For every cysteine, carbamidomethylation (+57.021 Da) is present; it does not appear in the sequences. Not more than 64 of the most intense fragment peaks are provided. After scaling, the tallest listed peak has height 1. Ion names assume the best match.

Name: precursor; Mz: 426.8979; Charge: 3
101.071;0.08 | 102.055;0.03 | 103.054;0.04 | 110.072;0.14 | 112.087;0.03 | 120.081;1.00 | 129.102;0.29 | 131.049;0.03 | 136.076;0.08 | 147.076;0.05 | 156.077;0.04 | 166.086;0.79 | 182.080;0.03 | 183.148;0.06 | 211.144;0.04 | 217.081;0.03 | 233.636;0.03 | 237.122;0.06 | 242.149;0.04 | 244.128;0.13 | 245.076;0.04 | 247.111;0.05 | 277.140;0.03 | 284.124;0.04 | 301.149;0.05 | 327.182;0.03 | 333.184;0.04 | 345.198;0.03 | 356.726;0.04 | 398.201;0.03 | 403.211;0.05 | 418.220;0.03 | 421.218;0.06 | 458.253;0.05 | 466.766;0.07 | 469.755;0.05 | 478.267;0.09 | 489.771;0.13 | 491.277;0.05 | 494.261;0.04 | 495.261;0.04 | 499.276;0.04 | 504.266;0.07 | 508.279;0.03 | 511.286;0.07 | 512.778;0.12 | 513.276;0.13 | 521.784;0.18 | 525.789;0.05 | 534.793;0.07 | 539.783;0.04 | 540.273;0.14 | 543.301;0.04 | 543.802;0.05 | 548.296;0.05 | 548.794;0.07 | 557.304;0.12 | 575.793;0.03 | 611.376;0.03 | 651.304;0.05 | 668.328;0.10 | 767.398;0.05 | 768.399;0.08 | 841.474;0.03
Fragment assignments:
- 166.086: y1 +F
- 237.122: y2 +A
- 356.726: b6++
- 841.474: b7 +E
- 478.267: b8++ +N
- 521.784: b9++ +S
- 557.304: b10++ +A
- 469.755: b8-NH3++
- 512.778: b9-H2O++
- 513.276: b9-NH3++
- 548.296: b10-H2O++
- 548.794: b10-NH3++
- 421.218: p-NH3+++
- 217.081: int DE-CO
- 245.076: int DE
- 102.055: E immonium
- 112.087: R-NH3 immonium
- 120.081: F immonium
Top hit: RKAKLDENSAF
Probability correct: 0.98
Elemental formula: C55H91N17O18
Mass error: -0.7 ppm
Share of listed intensity explained: 52%
Bonds covered: 5 of 10
Peptide ends: one end was not made by the enzyme
Residues whose order the peaks leave open: R1-D6

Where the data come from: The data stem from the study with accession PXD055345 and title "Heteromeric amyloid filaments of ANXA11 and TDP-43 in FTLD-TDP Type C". Sampled organism(s): Homo sapiens. The sample: material: prefrontal cortex, sarkosyl-insoluble filament extract; clinical group: FTLD-TDP type C; extract: sarkosyl-insoluble, chymotrypsin digest; fraction: 2. The protease used was chymotrypsin. MS2 spectra: HCD, acquired on Q Exactive Plus.